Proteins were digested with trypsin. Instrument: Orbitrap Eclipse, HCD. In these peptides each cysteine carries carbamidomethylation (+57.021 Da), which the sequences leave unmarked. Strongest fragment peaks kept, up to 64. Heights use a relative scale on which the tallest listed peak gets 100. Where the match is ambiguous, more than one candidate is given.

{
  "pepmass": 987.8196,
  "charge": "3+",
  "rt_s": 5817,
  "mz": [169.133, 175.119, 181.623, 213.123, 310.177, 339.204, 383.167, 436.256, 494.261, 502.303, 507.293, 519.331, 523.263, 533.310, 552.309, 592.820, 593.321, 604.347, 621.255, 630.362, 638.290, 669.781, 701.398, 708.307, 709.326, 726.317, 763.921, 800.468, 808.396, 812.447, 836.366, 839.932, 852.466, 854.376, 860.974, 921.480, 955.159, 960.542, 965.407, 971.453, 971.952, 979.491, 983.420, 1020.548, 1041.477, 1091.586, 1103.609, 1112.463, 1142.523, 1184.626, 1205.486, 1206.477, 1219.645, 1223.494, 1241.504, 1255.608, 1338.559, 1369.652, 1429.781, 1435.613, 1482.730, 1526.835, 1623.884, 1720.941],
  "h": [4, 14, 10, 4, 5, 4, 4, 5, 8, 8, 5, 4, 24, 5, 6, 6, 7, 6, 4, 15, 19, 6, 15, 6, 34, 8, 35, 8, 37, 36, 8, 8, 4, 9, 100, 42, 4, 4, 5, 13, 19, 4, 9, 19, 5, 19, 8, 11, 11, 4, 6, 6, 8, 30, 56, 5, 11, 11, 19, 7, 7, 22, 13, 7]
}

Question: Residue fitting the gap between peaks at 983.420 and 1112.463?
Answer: The peaks are 129.043 apart, matching glutamate (E) with residue mass 129.043.

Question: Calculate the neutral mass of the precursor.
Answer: 2960.437 Da, where the mass equals 3 times (m/z − 1.00728).

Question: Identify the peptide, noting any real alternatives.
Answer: GGGPGGGGTQGAEEEPPPPLQAVLVADSFNR
Confidence: confident, 99%

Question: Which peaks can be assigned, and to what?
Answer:
- 175.119: y(1)
- 339.204: internal PLQ
- 383.167: b(6)
- 436.256: internal PPLQ
- 502.303: internal PPPPL
- 507.293: internal PPLQA
- 523.263: y(4)
- 533.310: internal PPPLQ
- 604.347: internal PPPLQA
- 630.362: internal PPPPLQ
- 638.290: y(5)
- 708.307: b(10)-H2O
- 709.326: y(6)
- 726.317: b(10)
- 763.921: y(14) 2+
- 808.396: y(7)
- 812.447: y(15) 2+
- 836.366: b(12)-H2O
- 852.466: y(16)-NH3 2+
- 854.376: b(12)
- 860.974: y(16) 2+
- 921.480: y(8)
- 965.407: b(13)-H2O
- 983.420: b(13)
- 1020.548: y(9)
- 1091.586: y(10)
- 1112.463: b(14)
- 1219.645: y(11)
- 1223.494: b(15)-H2O
- 1241.504: b(15)
- 1338.559: b(16)
- 1429.781: y(13)
- 1435.613: b(17)
- 1526.835: y(14)
- 1623.884: y(15)
- 1720.941: y(16)